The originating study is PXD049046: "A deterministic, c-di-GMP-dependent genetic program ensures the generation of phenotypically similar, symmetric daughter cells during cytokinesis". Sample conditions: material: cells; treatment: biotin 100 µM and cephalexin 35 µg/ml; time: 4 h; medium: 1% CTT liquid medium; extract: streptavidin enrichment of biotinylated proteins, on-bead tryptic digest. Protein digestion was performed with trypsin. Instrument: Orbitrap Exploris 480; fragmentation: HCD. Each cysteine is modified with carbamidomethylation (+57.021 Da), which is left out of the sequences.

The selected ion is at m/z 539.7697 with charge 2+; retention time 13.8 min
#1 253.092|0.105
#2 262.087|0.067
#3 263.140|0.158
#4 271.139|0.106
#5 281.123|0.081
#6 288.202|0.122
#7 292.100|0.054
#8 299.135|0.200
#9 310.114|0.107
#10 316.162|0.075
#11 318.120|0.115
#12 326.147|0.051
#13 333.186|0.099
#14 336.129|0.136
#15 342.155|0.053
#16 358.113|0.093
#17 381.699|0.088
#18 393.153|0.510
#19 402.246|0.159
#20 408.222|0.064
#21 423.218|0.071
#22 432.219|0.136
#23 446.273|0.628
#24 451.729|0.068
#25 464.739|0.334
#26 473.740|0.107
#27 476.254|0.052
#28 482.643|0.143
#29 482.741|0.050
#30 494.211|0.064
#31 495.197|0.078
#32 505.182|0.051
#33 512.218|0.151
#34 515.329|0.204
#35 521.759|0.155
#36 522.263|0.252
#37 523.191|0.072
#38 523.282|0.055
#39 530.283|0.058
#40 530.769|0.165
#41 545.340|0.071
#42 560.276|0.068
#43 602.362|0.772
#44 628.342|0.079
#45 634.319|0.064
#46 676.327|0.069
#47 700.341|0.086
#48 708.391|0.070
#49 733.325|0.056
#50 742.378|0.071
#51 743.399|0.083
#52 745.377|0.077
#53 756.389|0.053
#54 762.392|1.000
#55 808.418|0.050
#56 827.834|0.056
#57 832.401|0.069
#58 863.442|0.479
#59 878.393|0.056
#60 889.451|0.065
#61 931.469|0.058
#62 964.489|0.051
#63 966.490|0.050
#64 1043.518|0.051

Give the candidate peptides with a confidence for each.
GGTTCSLNLR (almost certain)

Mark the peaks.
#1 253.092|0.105 n/a
#2 262.087|0.067 internal TC
#3 263.140|0.158 n/a
#4 271.139|0.106 n/a
#5 281.123|0.081 n/a
#6 288.202|0.122 y2
#7 292.100|0.054 n/a
#8 299.135|0.200 b4-H2O
#9 310.114|0.107 n/a
#10 316.162|0.075 n/a
#11 318.120|0.115 n/a
#12 326.147|0.051 n/a
#13 333.186|0.099 n/a
#14 336.129|0.136 n/a
#15 342.155|0.053 n/a
#16 358.113|0.093 n/a
#17 381.699|0.088 y6^2
#18 393.153|0.510 n/a
#19 402.246|0.159 y3
#20 408.222|0.064 n/a
#21 423.218|0.071 y7-H2O^2
#22 432.219|0.136 y7^2
#23 446.273|0.628 n/a
#24 451.729|0.068 n/a
#25 464.739|0.334 n/a
#26 473.740|0.107 y8-H2O^2
#27 476.254|0.052 n/a
#28 482.643|0.143 n/a
#29 482.741|0.050 n/a
#30 494.211|0.064 n/a
#31 495.197|0.078 n/a
#32 505.182|0.051 n/a
#33 512.218|0.151 n/a
#34 515.329|0.204 y4
#35 521.759|0.155 n/a
#36 522.263|0.252 n/a
#37 523.191|0.072 n/a
#38 523.282|0.055 n/a
#39 530.283|0.058 n/a
#40 530.769|0.165 n/a
#41 545.340|0.071 n/a
#42 560.276|0.068 n/a
#43 602.362|0.772 y5
#44 628.342|0.079 n/a
#45 634.319|0.064 n/a
#46 676.327|0.069 n/a
#47 700.341|0.086 n/a
#48 708.391|0.070 n/a
#49 733.325|0.056 n/a
#50 742.378|0.071 n/a
#51 743.399|0.083 n/a
#52 745.377|0.077 n/a
#53 756.389|0.053 n/a
#54 762.392|1.000 y6
#55 808.418|0.050 n/a
#56 827.834|0.056 n/a
#57 832.401|0.069 n/a
#58 863.442|0.479 y7
#59 878.393|0.056 n/a
#60 889.451|0.065 n/a
#61 931.469|0.058 n/a
#62 964.489|0.051 y8
#63 966.490|0.050 n/a
#64 1043.518|0.051 n/a

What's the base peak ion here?
It is y6 at m/z 762.392: the last 6 residues (CSLNLR), charge 1+.

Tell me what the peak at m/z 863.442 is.
The identity of the m/z 863.442 peak is y7: the last 7 residues (TCSLNLR), charge 1+.

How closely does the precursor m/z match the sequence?
The deviation from the calculated m/z of 539.7691 is +1.1 ppm.